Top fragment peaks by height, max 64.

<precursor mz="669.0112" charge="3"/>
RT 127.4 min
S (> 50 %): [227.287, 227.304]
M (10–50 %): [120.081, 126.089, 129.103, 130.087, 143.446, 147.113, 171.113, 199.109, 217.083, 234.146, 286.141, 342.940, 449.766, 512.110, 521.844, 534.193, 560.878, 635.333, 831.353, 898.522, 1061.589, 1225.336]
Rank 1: TPSEMADVLYHAMVLLSK
Certainty: 0.90
PTMs: none; Theoretical neutral mass: 2004.0060 Da; Precursor mass error: +2.9 ppm; Share of listed intensity explained: 52%; Backbone bonds with an ion: 8 of 17; Measured neutral mass: 2004.012 Da; Order not fixed by the main ion series: E4-V8, H11-L16
Assignments: 147.11 is y1, 234.15 is y2, 898.52 is y8, 449.77 is y8++, 1061.59 is y9, 635.33 is y17+++, 199.11 is b2, 286.14 is b3, 831.35 is b8, 129.10 is y1-H2O, 130.09 is y1-NH3, 171.11 is a2, 217.08 is internal SE

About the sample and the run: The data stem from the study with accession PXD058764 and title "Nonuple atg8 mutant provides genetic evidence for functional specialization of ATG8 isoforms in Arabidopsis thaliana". The sample under study is from Arabidopsis thaliana. The enzyme used for digestion was trypsin. Instrument and fragmentation method: Orbitrap Exploris 480, HCD.